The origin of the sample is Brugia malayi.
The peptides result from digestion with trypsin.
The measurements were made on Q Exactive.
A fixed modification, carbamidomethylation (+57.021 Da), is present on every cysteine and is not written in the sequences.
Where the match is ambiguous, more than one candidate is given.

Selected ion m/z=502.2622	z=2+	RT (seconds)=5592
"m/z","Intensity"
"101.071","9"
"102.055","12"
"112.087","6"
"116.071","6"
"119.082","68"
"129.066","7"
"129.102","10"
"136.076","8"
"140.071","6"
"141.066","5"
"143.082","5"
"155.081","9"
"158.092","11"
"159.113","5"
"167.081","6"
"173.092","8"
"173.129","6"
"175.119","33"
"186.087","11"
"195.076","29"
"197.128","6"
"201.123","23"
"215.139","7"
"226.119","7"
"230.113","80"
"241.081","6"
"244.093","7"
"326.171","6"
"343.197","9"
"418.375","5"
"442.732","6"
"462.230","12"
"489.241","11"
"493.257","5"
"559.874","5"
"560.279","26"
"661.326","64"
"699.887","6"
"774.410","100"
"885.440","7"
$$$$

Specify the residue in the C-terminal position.
Arginine (R).

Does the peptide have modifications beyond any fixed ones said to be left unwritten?
No.

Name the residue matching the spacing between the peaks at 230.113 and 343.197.
The separation is 113.084, consistent with leucine or isoleucine (L/I) at residue mass 113.084.

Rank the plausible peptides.
TQLTAANER
Chance of being right: 0.99
Competing matches: none

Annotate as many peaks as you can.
[(101.071, "imm Q"), (102.055, "imm E"), (112.087, "imm R-NH3"), (143.082, "int(AA)"), (155.081, "int(TA-H2O)"), (158.092, "y1-NH3+"), (173.092, "int(TA)"), (175.119, "y1+"), (186.087, "int(AN)"), (197.128, "int(LT-H2O)"), (215.139, "int(LT)"), (230.113, "b2+"), (244.093, "int(NE)"), (326.171, "b3-NH3+"), (343.197, "b3+"), (442.732, "y8-H2O++"), (489.241, "y4+"), (493.257, "parent-H2O++"), (560.279, "y5+"), (661.326, "y6+"), (774.410, "y7+"), (885.440, "y8-NH3+")]